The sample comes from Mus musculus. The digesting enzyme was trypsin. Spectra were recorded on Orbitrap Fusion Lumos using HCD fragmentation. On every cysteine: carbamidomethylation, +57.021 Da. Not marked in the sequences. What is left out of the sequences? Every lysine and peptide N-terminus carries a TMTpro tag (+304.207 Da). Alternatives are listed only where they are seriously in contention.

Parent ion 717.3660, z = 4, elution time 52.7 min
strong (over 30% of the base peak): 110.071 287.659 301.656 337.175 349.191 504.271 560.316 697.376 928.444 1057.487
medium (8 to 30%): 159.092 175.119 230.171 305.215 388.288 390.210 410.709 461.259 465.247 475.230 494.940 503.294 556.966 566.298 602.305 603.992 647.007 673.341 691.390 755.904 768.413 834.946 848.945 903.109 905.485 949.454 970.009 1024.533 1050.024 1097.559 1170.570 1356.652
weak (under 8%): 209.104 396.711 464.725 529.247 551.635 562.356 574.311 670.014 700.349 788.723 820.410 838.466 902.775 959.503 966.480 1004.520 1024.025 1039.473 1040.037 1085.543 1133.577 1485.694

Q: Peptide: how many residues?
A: The peptide is 19 residues long.

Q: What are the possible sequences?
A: {"CHAFEKEWIECAHGIGGTR": "confident, 99%"}

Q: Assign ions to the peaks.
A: 110.071: imm H | 159.092: imm W | 175.119: y1+ | 209.104: HA internal | 301.656: b2++ | 305.215: whole tag | 337.175: b3++ | 349.191: y7++ | 390.210: y4+ | 410.709: b4++ | 461.259: b6+++ | 464.725: y9++ | 465.247: b1+ | 475.230: b5++ | 503.294: y5+ | 504.271: b7+++ | 529.247: y10++ | 560.316: y6+ | 562.356: EK internal | 566.298: b8+++ | 574.311: a2+ | 602.305: b2+ | 603.992: b9+++ | 647.007: b10+++ | 673.341: b3+ | 697.376: y7+ | 700.349: b11+++ | 755.904: b7++ | 768.413: y8+ | 788.723: b14+++ | 820.410: b4+ | 838.466: FEKE internal | 848.945: b8++ | 905.485: b9++ | 928.444: y9+ | 949.454: b5+ | 959.503: y14++ | 970.009: b10++ | 1024.025: y15++ | 1024.533: y15++ isotope | 1039.473: y10-H2O+ | 1050.024: b11++ | 1057.487: y10+ | 1085.543: b12++ | 1097.559: y16++ | 1170.570: y11+ | 1356.652: y12+ | 1485.694: y13+

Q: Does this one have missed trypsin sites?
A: Yes; the enzyme missed 1, after K6.

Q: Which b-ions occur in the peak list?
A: b1, b2, b3, b4, b5, b6, b7, b8, b9, b10, b11, b12 and b14.

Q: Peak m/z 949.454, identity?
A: Ion: b5+. m/z: 949.454. Corresponds to the first 5 residues (CHAFE), charge 1+.

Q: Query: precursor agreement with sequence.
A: Referenced to the computed m/z of 717.3648, the error is +1.7 ppm.